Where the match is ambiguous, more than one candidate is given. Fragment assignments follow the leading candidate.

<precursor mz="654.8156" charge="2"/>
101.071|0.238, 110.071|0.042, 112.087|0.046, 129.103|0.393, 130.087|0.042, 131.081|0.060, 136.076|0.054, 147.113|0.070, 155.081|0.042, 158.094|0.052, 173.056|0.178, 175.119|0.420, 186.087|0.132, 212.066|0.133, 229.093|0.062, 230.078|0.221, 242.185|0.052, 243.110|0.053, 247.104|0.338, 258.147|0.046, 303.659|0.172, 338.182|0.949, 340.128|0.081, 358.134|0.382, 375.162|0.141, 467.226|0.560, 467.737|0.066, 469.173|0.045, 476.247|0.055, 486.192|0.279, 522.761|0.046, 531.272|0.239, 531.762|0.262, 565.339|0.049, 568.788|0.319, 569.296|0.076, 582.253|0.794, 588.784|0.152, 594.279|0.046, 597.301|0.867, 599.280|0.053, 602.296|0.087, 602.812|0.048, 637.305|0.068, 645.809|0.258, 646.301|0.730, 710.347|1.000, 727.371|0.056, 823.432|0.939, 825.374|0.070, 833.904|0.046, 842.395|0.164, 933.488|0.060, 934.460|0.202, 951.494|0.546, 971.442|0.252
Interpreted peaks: {"175.119": "y(1)", "338.182": "y(2)", "467.226": "y(3)", "582.253": "y(4)", "710.347": "y(5)", "823.432": "y(6)", "951.494": "y(7)", "476.247": "y(7)^2+", "568.788": "y(9)^2+", "597.301": "y(10)^2+", "173.056": "b(2)", "230.078": "b(3)", "358.134": "b(4)", "486.192": "b(5)", "599.280": "b(6)", "727.371": "b(7)", "842.395": "b(8)", "971.442": "b(9)", "158.094": "y(1)-17", "933.488": "y(7)-18", "934.460": "y(7)-17", "467.737": "y(7)-17^2+", "531.272": "y(8)-18^2+", "531.762": "y(8)-17^2+", "588.784": "y(10)-17^2+", "212.066": "b(3)-18", "340.128": "b(4)-18", "469.173": "b(5)-17", "825.374": "b(8)-17", "645.809": "prec-18^2+", "646.301": "prec-17^2+", "186.087": "internal-GQ", "242.185": "internal-LK", "243.110": "internal-GGQ", "101.071": "imm. Q", "112.087": "imm. R-17", "136.076": "imm. Y"}
Rank 1: DGGQQLKDEYR (near certain, 99%)
Modifications: none
Monoisotopic mass: 1307.6106 Da
Precursor error: +4.6 ppm
Explained intensity: 85%
Bonds covered: 10 of 10
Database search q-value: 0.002
Precursor neutral mass: 1307.617 Da
Order not fixed by the main ion series: none

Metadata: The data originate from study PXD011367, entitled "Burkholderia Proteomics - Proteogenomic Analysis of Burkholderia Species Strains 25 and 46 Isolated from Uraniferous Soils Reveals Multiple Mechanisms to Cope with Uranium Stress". The sample was sourced from Burkholderia sp. H5.7(2011). Experimental condition: strain: SRS-46; genome: SAMN08567954; material: cells; treatment: uranyl nitrate; dose: 1000 µM uranium; time: 1 day; medium: 4 M medium with 0.04% yeast extract. The protease used was trypsin. Acquired on Q Exactive.